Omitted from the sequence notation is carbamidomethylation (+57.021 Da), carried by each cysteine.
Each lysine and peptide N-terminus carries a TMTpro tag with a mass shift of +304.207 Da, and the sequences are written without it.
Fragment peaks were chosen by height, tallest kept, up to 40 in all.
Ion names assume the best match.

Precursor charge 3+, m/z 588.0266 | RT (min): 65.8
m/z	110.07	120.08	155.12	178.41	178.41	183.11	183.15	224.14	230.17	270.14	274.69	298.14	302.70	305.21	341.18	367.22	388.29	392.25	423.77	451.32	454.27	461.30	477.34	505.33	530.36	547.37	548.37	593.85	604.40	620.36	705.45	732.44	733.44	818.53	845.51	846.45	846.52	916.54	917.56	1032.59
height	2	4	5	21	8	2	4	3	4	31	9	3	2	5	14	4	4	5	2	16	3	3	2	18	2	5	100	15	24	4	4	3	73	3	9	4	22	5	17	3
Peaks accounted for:
548.37	y2+
733.44	b4+
604.40	b3+
846.52	b5+
505.33	b2+
917.56	b6+
451.32	y1+
845.51	y5+
274.69	y2++
155.12	T(-h2o)V-CO internal
305.21	intact tag
392.25	b1+
916.54	y6+
705.45	a4+
1032.59	b7+
818.53	a5+
298.14	DT(-h2o)V internal
183.11	T(-h2o)V internal
530.36	y2-H2O+
477.34	a2+
Ranking: {"SLVEIADT(-h2o)VPK": 0.80, "SLVEIAD(-h2o)TVPK": 0.05}
Too few site-determining ions to place the modification firmly.

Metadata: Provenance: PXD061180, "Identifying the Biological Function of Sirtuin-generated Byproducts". Source species: Homo sapiens. Conditions of this sample: strain: HCT116; material: cell lysate; extract: soluble fraction after 48-58 °C heat gradient; multiplexed treatments: water control, O-acetyl-ADP-ribose, ADP-ribose, nicotinamide, NAD, AMP (1 mM each). The proteins were cleaved with trypsin. MS instrument: Orbitrap Fusion Lumos | fragmentation: HCD.